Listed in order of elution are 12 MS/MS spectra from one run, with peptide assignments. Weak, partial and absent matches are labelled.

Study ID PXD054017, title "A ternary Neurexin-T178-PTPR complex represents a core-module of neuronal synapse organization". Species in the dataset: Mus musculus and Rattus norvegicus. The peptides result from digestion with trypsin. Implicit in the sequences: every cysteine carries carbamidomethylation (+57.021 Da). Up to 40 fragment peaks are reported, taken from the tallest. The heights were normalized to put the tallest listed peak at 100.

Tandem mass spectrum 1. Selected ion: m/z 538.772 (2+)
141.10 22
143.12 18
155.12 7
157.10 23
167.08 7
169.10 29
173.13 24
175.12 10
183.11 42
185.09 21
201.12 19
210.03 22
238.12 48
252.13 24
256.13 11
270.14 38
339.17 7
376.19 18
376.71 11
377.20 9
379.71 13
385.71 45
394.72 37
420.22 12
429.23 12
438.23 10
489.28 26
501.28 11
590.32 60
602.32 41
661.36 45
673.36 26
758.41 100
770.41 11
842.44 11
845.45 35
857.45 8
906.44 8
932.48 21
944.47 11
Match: AVDATLM(ox)SPR
Reliability: about even
What each peak is:
* 143.12 = a_2
* 175.12 = y_1
* 339.17 = b_4-H2O
* 842.44 = y_8-CH4SO
* 906.44 = y_8

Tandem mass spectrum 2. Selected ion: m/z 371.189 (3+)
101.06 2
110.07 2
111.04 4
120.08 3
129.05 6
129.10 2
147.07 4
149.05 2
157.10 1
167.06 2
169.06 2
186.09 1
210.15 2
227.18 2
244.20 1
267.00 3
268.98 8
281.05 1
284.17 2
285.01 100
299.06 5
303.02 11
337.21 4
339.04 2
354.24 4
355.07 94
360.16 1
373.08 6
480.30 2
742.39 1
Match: GQSPFDPVHK
Reliability: highly likely
What each peak is:
* 110.07 = immonium H
* 120.08 = immonium F
* 129.10 = y_1-H2O
* 169.06 = b_2-NH3
* 186.09 = b_2
* 284.17 = y_2
* 480.30 = y_4
* 742.39 = y_6

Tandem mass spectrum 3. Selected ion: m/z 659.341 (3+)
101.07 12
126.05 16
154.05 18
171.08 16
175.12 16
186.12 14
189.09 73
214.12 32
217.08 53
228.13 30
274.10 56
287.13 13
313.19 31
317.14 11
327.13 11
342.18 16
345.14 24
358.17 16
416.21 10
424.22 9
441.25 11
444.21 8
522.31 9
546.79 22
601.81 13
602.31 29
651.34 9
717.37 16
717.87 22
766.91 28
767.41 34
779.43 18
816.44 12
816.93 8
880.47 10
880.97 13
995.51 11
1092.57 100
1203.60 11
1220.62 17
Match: SEGAVVNVQPTDKEFTVR
Reliability: almost certain
What each peak is:
* 101.07 = immonium Q
* 175.12 = y_1
* 186.12 = int VN-CO
* 189.09 = a_2
* 214.12 = int VN
* 217.08 = b_2
* 228.13 = int VQ
* 274.10 = b_3
* 313.19 = int VVN
* 317.14 = a_4
* 327.13 = b_4-H2O
* 342.18 = int NVQ
* 345.14 = b_4
* 416.21 = a_5
* 441.25 = int VNVQ
* 444.21 = b_5
* 522.31 = y_4
* 546.79 = y_9 2+
* 601.81 = y_10-H2O 2+
* 602.31 = y_10-NH3 2+
* 651.34 = y_5
* 717.37 = y_12 2+
* 717.87 = y_12 2+ isotope
* 766.91 = y_13 2+
* 767.41 = y_13 2+ isotope
* 779.43 = y_6
* 816.44 = y_14 2+
* 880.47 = y_16 2+
* 880.97 = y_16 2+ isotope
* 995.51 = y_8
* 1092.57 = y_9
* 1203.60 = y_10-NH3
* 1220.62 = y_10

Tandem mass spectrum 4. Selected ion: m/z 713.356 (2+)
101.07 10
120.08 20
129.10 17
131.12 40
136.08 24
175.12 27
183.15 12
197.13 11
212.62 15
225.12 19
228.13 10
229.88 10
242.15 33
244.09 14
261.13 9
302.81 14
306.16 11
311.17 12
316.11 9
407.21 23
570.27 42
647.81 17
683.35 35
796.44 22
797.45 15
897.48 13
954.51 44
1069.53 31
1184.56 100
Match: IQDDGTLLYTMR
Reliability: almost certain
What each peak is:
* 101.07 = immonium Q
* 136.08 = immonium Y
* 175.12 = y_1
* 225.12 = b_2-NH3
* 242.15 = b_2
* 244.09 = int QD
* 306.16 = y_2
* 407.21 = y_3
* 570.27 = y_4
* 647.81 = y_11-H2O 2+
* 683.35 = y_5
* 796.44 = y_6
* 897.48 = y_7
* 954.51 = y_8
* 1069.53 = y_9
* 1184.56 = y_10

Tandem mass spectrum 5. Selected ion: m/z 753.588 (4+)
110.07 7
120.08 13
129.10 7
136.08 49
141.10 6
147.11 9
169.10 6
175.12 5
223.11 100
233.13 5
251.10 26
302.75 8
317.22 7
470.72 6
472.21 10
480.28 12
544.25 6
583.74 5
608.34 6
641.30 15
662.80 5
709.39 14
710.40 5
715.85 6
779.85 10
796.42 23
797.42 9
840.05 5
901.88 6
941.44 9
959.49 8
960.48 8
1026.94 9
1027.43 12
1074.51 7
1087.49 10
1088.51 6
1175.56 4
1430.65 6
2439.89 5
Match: SYEDPYGDDRVHFPASTDYSTQYGLK
Reliability: highly likely
What each peak is:
* 110.07 = immonium H
* 120.08 = immonium F
* 129.10 = y_1-H2O
* 136.08 = immonium Y
* 141.10 = int PA-CO
* 147.11 = y_1
* 169.10 = int PA
* 223.11 = a_2
* 251.10 = b_2
* 317.22 = y_3
* 472.21 = int PASTD
* 480.28 = y_4
* 608.34 = y_5
* 709.39 = y_6
* 715.85 = y_13 2+
* 796.42 = y_7
* 959.49 = y_8
* 1026.94 = b_18 2+
* 1027.43 = b_18 2+ isotope
* 1074.51 = y_9
* 1175.56 = y_10

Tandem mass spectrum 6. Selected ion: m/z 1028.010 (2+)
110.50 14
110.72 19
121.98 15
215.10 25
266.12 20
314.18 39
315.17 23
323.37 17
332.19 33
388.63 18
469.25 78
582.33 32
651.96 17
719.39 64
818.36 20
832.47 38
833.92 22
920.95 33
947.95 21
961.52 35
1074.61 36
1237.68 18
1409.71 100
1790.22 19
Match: VDSSSGLGDYLELHIHQGK
Reliability: almost certain
What each peak is:
* 215.10 = b_2
* 266.12 = int HQ
* 314.18 = y_3-H2O
* 315.17 = y_3-NH3
* 332.19 = y_3
* 469.25 = y_4
* 582.33 = y_5
* 719.39 = y_6
* 818.36 = b_9
* 832.47 = y_7
* 833.92 = y_15 2+
* 920.95 = y_17 2+
* 961.52 = y_8
* 1074.61 = y_9
* 1237.68 = y_10
* 1409.71 = y_12

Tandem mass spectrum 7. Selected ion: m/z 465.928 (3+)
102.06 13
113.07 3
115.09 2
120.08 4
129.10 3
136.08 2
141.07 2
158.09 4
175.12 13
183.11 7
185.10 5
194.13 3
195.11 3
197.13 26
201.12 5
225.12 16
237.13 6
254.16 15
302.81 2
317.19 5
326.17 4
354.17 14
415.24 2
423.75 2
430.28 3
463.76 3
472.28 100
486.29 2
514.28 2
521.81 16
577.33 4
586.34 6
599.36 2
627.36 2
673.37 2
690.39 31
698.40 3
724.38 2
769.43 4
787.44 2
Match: (pyro)-QLEVPRPYIAAR
Reliability: almost certain
What each peak is:
* 102.06 = immonium E
* 136.08 = immonium Y
* 158.09 = y_1-NH3
* 175.12 = y_1
* 197.13 = a_2
* 225.12 = b_2
* 254.16 = int PR
* 317.19 = y_3
* 326.17 = a_3
* 354.17 = b_3
* 415.24 = y_7-NH3 2+
* 423.75 = y_7 2+
* 430.28 = y_4
* 463.76 = y_8-NH3 2+
* 472.28 = y_8 2+
* 514.28 = int PRPY
* 521.81 = y_9 2+
* 577.33 = y_10-H2O 2+
* 586.34 = y_10 2+
* 627.36 = int PRPYI
* 673.37 = y_6-NH3
* 690.39 = y_6

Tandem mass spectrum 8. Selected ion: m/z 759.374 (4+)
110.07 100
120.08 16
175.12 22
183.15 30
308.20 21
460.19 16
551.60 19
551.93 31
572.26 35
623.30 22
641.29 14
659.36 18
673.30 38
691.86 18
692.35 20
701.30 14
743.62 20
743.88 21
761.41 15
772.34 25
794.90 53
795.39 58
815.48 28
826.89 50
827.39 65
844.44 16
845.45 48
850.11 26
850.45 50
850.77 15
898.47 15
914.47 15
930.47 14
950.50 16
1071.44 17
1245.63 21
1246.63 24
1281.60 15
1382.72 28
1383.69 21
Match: RINFQTPGMLSHPPIPITDM(ox)AEHMER
Reliability: highly likely
What each peak is:
* 110.07 = immonium H
* 120.08 = immonium F
* 175.12 = y_1
* 308.20 = int PPI
* 460.19 = y_7 2+
* 551.60 = y_14 3+
* 551.93 = y_14 3+ isotope
* 572.26 = y_4
* 659.36 = b_5
* 673.30 = y_11 2+
* 691.86 = b_12 2+
* 692.35 = b_12 2+ isotope
* 701.30 = y_5
* 772.34 = y_6
* 794.90 = y_14-CH4SO 2+
* 795.39 = y_14-CH4SO 2+ isotope
* 826.89 = y_14 2+
* 827.39 = y_14 2+ isotope
* 845.45 = b_15 2+
* 914.47 = b_8
* 950.50 = b_17 2+
* 1071.44 = y_9-CH4SO
* 1245.63 = b_11
* 1246.63 = b_11 isotope
* 1382.72 = b_12

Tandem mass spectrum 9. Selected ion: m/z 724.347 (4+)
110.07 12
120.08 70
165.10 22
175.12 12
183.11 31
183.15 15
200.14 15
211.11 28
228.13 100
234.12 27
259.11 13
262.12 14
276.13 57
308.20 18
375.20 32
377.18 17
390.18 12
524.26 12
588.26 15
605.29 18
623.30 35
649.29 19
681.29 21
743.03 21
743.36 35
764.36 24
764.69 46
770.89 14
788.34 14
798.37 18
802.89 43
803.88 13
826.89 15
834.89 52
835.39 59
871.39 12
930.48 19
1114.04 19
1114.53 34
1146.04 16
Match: INFQTPGMLSHPPIPITDM(ox)AEHM(ox)ER
Reliability: highly likely
What each peak is:
* 110.07 = immonium H
* 120.08 = immonium F
* 175.12 = y_1
* 200.14 = a_2
* 211.11 = b_2-NH3
* 228.13 = b_2
* 234.12 = int NF-CO
* 262.12 = int NF
* 276.13 = int FQ
* 308.20 = int PPI
* 375.20 = b_3
* 377.18 = int FQT
* 390.18 = int NFQ
* 524.26 = y_4-CH4SO
* 588.26 = y_4
* 605.29 = b_11-NH3 2+
* 623.30 = int PGMLSH
* 649.29 = y_11-CH4SO 2+
* 681.29 = y_11 2+
* 764.36 = y_20 3+
* 764.69 = y_20 3+ isotope
* 788.34 = y_6
* 802.89 = y_14-CH4SO 2+
* 834.89 = y_14 2+
* 835.39 = y_14 2+ isotope
* 1114.04 = y_20-CH4SO 2+
* 1114.53 = y_20-CH4SO 2+ isotope
* 1146.04 = y_20 2+

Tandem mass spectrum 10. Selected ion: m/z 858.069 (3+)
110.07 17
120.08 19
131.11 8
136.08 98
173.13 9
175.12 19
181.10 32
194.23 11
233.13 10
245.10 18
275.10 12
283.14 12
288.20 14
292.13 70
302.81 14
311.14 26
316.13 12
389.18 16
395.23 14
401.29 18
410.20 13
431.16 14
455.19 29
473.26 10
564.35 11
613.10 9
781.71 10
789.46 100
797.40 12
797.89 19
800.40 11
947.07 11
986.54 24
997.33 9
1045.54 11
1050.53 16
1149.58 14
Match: YQYFVVDPM(ox)AEYNM(ox)PQYILR
Reliability: highly likely
What each peak is:
* 120.08 = immonium F
* 136.08 = immonium Y
* 175.12 = y_1
* 245.10 = int PM(ox)
* 275.10 = b_2-NH3
* 283.14 = int YF-CO
* 288.20 = y_2
* 292.13 = b_2
* 311.14 = int YF
* 316.13 = int PM(ox)A
* 389.18 = int PQY
* 395.23 = y_6 2+
* 401.29 = y_3
* 410.20 = int YFV
* 431.16 = int DPM(ox)A
* 455.19 = b_3
* 564.35 = y_4
* 789.46 = y_6
* 800.40 = b_6
* 986.54 = y_8-CH4SO
* 1050.53 = y_8

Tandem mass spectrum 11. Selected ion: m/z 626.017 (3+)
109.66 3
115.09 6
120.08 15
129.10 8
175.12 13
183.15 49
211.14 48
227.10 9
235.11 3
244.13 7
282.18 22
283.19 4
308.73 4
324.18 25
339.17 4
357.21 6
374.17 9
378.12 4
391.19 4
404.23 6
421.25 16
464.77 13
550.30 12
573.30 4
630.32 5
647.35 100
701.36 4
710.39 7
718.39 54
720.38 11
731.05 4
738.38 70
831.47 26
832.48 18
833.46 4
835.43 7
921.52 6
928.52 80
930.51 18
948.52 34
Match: KDFFSLPLPLAPEFVR
Reliability: almost certain
What each peak is:
* 120.08 = immonium F
* 175.12 = y_1
* 183.15 = int LP-CO
* 211.14 = int LP
* 227.10 = b_2-NH3
* 235.11 = int FS
* 244.13 = b_2
* 282.18 = int PLA
* 324.18 = y_5 2+
* 374.17 = b_3-NH3
* 404.23 = y_3-NH3
* 421.25 = y_3
* 464.77 = y_8 2+
* 550.30 = y_4
* 630.32 = y_5-NH3
* 647.35 = y_5
* 701.36 = y_6-NH3
* 718.39 = y_6
* 738.38 = b_6
* 831.47 = y_7
* 835.43 = b_7
* 928.52 = y_8
* 930.51 = b_8-H2O
* 948.52 = b_8

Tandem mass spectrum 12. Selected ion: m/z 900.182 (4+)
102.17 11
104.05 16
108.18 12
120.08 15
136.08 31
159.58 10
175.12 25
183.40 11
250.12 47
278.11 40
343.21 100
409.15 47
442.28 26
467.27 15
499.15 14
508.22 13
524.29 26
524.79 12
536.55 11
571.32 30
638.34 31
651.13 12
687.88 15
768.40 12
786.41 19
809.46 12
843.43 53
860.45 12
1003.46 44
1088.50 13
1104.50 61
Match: NYMVQTEDQYIFIHDALLEAVTCGNTEVPAR
Reliability: highly likely
What each peak is:
* 104.05 = immonium M
* 120.08 = immonium F
* 136.08 = immonium Y
* 175.12 = y_1
* 250.12 = a_2
* 278.11 = b_2
* 343.21 = y_3
* 409.15 = b_3
* 442.28 = y_4
* 508.22 = b_4
* 571.32 = y_5
* 768.40 = y_7-H2O
* 786.41 = y_7
* 843.43 = y_8
* 1003.46 = y_9
* 1104.50 = y_10